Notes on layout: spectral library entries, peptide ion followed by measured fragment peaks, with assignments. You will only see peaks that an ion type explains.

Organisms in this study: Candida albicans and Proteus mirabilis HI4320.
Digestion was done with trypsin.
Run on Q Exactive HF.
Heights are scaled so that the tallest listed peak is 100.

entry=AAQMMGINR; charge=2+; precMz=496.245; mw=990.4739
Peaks
(143.082, 34) "b2"
(143.118, 21) "GI-CO internal"
(158.093, 9) "y1-NH3"
(171.113, 6) "GI internal"
(175.119, 42) "y1"
(200.104, 21) "AQ internal"
(235.092, 7) "MM-CO internal"
(260.105, 7) "QM internal"
(263.088, 6) "MM internal"
(271.141, 36) "b3"
(272.136, 41) "y2-NH3"
(289.163, 22) "y2"
(302.154, 6) "MGI internal"
(320.110, 13) "MMG internal"
(442.243, 10) "y4-NH3"
(459.268, 100) "y4"
(516.196, 8) "b5-NH3"
(573.286, 9) "y5-NH3"
(590.309, 95) "y5"
(721.350, 84) "y6"
(849.402, 18) "y7"
$$$$
Chance of being right: 0.99

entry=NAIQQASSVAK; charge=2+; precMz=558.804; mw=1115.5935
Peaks
(129.102, 87) "y1-H2O"
(130.087, 27) "y1-NH3"
(147.113, 45) "y1"
(158.093, 100) "a2"
(186.087, 61) "b2"
(218.150, 25) "y2"
(299.172, 41) "b3"
(404.251, 15) "y4"
(491.284, 20) "y5"
(562.318, 25) "y6"
(690.379, 26) "y7"
(801.410, 17) "y8-NH3"
(818.441, 17) "y8"
$$$$
Chance of being right: 0.99

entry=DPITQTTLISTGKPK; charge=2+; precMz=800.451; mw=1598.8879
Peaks
(129.102, 74) "y1-H2O"
(130.086, 10) "y1-NH3"
(147.113, 21) "y1"
(183.149, 32) "PI-CO internal"
(185.092, 69) "a2"
(186.124, 52) "GK internal"
(187.145, 8) "IT-CO internal"
(195.077, 9) "b2-H2O"
(211.145, 20) "PI internal"
(213.087, 100) "b2"
(215.139, 19) "IT internal"
(226.156, 18) "y2-H2O"
(230.113, 28) "TQ internal"
(244.166, 72) "y2"
(287.172, 16) "TGK internal"
(294.182, 13) "PIT-H2O internal"
(298.177, 24) "a3"
(308.160, 20) "b3-H2O"
(312.193, 20) "PIT internal"
(316.188, 7) "TTL internal"
(326.170, 45) "b3"
(372.262, 11) "y3"
(374.205, 19) "STGK internal"
(399.226, 14) "a4"
(409.209, 38) "b4-H2O"
(427.220, 39) "b4"
(429.280, 29) "y4"
(444.244, 11) "ITQT internal"
(527.283, 16) "a5"
(530.331, 16) "y5"
(555.278, 10) "b5"
(617.363, 56) "y6"
(656.327, 9) "b6"
(730.446, 27) "y7"
(944.576, 26) "y9"
(1045.621, 33) "y10"
(1156.667, 8) "y11-NH3"
(1173.688, 19) "y11"
(1274.727, 34) "y12"
$$$$
Chance of being right: 0.99

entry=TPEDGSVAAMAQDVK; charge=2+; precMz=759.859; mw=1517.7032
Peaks
(129.102, 100) "y1-H2O"
(130.086, 48) "y1-NH3"
(147.113, 67) "y1"
(171.112, 39) "a2"
(199.107, 27) "b2"
(246.180, 16) "y2"
(443.177, 16) "b4"
(543.285, 20) "y5-NH3"
(560.298, 19) "y5"
(691.344, 14) "y6"
(762.385, 14) "y7"
(833.409, 26) "y8"
(1191.557, 15) "y12"
$$$$
Chance of being right: 0.99

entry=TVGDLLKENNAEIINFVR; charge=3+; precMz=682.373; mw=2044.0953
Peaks
(120.081, 6) "imm. F"
(158.092, 2) "y1-NH3"
(173.128, 100) "a2"
(175.119, 18) "y1"
(201.123, 16) "b2"
(228.135, 3) "IN internal"
(240.134, 4) "b3-H2O"
(242.186, 4) "LK internal"
(247.144, 2) "FV internal"
(257.160, 4) "y2-NH3"
(258.144, 5) "b3"
(272.124, 2) "VGD internal"
(274.187, 3) "y2"
(286.139, 19) "GDL internal"
(373.173, 3) "b4"
(375.204, 2) "INF internal"
(399.221, 3) "GDLL internal"
(421.255, 4) "y3"
(518.268, 3) "y4-NH3"
(535.299, 12) "y4"
(648.382, 18) "y5"
(761.466, 16) "y6"
(890.507, 15) "y7"
(961.546, 6) "y8"
(1075.585, 3) "y9"
(1189.636, 6) "y10"
(1301.655, 2) "y11-NH3"
(1318.677, 9) "y11"
$$$$
Chance of being right: 0.99

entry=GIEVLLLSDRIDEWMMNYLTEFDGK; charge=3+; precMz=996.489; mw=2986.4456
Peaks
(120.081, 32) "imm. F"
(129.102, 35) "y1-H2O"
(136.076, 28) "imm. Y"
(143.118, 100) "a2"
(147.112, 14) "y1"
(159.092, 79) "imm. W"
(171.113, 73) "b2"
(183.113, 20) "LS-H2O internal"
(187.108, 12) "y2-NH3"
(201.123, 25) "LS internal"
(204.134, 68) "y2"
(215.139, 14) "LT internal"
(229.118, 25) "EV internal"
(246.090, 21) "MN internal"
(300.155, 85) "b3"
(319.162, 42) "y3"
(342.203, 13) "IEV internal"
(399.224, 30) "b4"
(466.230, 40) "y4"
(512.304, 21) "b5"
(595.271, 25) "y5"
(696.314, 47) "y6"
(809.407, 30) "y7"
(1217.562, 17) "y10"
(1453.778, 27) "b13"
$$$$
Chance of being right: 0.99